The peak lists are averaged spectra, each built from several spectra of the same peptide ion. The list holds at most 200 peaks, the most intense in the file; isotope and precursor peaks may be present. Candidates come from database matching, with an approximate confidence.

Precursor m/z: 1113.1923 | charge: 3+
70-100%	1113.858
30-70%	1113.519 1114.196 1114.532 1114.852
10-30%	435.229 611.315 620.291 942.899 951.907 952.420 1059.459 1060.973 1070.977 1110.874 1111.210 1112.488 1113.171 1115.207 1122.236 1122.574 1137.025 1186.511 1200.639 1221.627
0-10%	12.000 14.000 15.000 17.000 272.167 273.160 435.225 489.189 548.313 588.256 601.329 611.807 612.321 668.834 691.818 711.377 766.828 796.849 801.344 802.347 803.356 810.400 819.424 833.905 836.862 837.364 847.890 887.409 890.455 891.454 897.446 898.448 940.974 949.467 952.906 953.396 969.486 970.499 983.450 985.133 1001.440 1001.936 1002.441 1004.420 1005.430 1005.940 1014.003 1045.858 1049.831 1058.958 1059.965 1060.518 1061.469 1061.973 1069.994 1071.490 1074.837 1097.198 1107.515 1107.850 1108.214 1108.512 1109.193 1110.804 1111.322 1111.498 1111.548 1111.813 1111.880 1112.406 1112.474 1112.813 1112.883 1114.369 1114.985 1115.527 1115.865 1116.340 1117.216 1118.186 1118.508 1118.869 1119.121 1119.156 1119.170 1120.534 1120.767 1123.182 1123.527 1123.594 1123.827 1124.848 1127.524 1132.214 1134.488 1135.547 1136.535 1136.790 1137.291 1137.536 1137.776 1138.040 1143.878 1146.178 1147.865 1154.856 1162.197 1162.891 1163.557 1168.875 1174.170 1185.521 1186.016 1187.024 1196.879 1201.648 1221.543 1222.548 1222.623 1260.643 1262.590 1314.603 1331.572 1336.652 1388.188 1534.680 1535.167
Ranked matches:
1. IEQAHVEQWM[Oxidation]DFAATEVDPGVAWYLYPR, probability 0.80
2. IEQAHVEQW[Oxidation]MDFAATEVDPGVAWYLYPR, probability 0.10
Fragment assignments, assuming the first: [(272.17, "y2"), (435.23, "y3"), (548.31, "y4"), (611.32, "y10^2+"), (611.81, "y10^2+ isotope"), (668.83, "y11^2+"), (711.38, "y5"), (801.34, "b13^2+"), (836.86, "b14^2+"), (837.36, "b14^2+ isotope"), (897.45, "y6"), (898.45, "y6 isotope"), (942.90, "b16-H2O^2+"), (951.91, "b16^2+"), (952.42, "b16^2+ isotope"), (952.91, "b16^2+ 2nd isotope"), (953.40, "b16^2+ 3rd isotope"), (1001.44, "b17^2+"), (1001.94, "b17^2+ isotope"), (1002.44, "b17^2+ 2nd isotope"), (1058.96, "b18^2+"), (1113.17, "parent^3+"), (1113.52, "parent^3+ isotope"), (1113.86, "parent^3+ 2nd isotope"), (1114.20, "parent^3+ 3rd isotope"), (1185.52, "b21^2+"), (1186.02, "b21^2+ isotope"), (1186.51, "b21^2+ 2nd isotope"), (1187.02, "b21^2+ 3rd isotope"), (1221.63, "y10"), (1222.62, "y10 isotope"), (1336.65, "y11")]

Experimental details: The sample was taken from Zea mays. Method used for fragmentation: CID.